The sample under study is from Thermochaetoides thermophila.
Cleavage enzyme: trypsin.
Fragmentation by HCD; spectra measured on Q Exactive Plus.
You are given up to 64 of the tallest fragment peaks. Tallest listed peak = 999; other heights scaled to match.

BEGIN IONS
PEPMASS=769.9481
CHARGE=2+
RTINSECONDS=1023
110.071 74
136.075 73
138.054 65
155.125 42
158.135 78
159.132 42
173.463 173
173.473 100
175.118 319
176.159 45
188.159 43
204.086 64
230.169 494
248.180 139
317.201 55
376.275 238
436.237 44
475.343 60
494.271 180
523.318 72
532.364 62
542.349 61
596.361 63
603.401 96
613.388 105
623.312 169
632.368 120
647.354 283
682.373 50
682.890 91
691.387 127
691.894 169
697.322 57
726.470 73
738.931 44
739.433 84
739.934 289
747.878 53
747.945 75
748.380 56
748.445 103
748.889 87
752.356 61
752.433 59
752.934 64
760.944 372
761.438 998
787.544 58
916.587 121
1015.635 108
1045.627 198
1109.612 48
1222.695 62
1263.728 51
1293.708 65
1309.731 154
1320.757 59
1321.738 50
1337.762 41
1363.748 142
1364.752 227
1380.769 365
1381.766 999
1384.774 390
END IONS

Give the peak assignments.
y1 (175.12), y4 (494.27), y5 (623.31), y6 (752.36), y7 (1109.61), y8 (1222.70), b1 (317.20), b3 (787.54), b4 (916.59), b5 (1045.63), b5++ (523.32), b7 (1263.73), b7++ (632.37), b8++ (682.89), precursor-H2O++ (760.94), precursor-NH3++ (761.44), tag ion (230.17)

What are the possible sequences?
[TMT6plex]-SLK[TMT6plex]EEFATR (prob. 0.99)

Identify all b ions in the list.
b1, b3, b4, b5, b7 and b8.

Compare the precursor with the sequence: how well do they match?
The theoretical value, m/z 769.9508, yields a relative error of -3.5 ppm.